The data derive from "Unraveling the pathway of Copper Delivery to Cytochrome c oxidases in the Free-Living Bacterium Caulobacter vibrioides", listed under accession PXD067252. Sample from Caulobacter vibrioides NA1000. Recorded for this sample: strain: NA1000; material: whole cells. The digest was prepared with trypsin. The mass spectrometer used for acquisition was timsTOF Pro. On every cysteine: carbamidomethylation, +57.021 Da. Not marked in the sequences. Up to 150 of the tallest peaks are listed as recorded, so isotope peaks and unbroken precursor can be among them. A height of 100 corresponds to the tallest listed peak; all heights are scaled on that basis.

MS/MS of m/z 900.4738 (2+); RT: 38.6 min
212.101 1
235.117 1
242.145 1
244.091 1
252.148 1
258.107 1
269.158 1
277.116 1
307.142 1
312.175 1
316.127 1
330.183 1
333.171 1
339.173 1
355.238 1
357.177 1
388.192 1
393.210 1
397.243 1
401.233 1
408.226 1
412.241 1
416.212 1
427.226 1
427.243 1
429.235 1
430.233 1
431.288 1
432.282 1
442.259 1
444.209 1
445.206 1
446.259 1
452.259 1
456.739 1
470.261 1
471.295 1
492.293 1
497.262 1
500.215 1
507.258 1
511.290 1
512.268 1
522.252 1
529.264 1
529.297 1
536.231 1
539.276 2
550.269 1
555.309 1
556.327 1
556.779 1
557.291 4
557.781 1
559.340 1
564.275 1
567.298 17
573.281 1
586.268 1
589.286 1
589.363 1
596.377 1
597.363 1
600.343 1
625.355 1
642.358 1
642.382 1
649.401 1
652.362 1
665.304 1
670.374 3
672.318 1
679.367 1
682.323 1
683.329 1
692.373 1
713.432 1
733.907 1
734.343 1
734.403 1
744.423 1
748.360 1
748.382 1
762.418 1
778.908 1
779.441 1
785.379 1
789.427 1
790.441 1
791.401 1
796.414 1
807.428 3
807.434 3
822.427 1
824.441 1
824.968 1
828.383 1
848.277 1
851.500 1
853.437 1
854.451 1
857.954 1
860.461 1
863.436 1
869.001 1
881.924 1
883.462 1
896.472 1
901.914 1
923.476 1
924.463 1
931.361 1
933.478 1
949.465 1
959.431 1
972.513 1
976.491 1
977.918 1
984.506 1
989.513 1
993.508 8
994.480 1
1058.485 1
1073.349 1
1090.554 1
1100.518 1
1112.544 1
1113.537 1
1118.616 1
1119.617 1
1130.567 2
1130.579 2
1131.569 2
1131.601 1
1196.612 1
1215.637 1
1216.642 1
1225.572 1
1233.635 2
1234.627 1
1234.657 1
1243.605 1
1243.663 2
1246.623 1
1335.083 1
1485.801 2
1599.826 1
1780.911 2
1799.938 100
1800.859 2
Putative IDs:
1. SLDQLLHPTIDPSAHR [90%]
Modified residues: none | Molecular formula: C78H126N24O25 | Calculated mass: 1798.9326 Da | Mass error: +0.3 ppm | Explained intensity: 82% | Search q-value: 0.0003 | Species: Caulobacter vibrioides | Termini: one end was not made by the enzyme
Peaks accounted for:
m/z 312.175: y2
m/z 357.177: int. LDQ
m/z 416.212: a4
m/z 444.209: b4
m/z 470.261: int. LDQL
m/z 492.293: int. QLLH
m/z 497.262: y9++
m/z 529.297: a5
m/z 539.276: b5-H2O
m/z 550.269: y5-NH3
m/z 556.779: y10-H2O++
m/z 557.291: b5
m/z 567.298: y5
m/z 642.382: a6
m/z 652.362: b6-H2O
m/z 665.304: y6-NH3
m/z 670.374: b6
m/z 682.323: y6
m/z 683.329: y6 iso1
m/z 779.441: a7
m/z 789.427: b7-H2O
m/z 791.401: y14-H2O++
m/z 807.434: b7
m/z 993.508: y9
m/z 1113.537: y10-NH3
m/z 1118.616: b10
m/z 1119.617: b10 iso1
m/z 1130.567: y10
m/z 1131.569: y10 iso1
m/z 1215.637: b11-H2O
m/z 1216.642: b11-H2O iso1
m/z 1233.635: b11
m/z 1599.826: y14
m/z 1799.938: precursor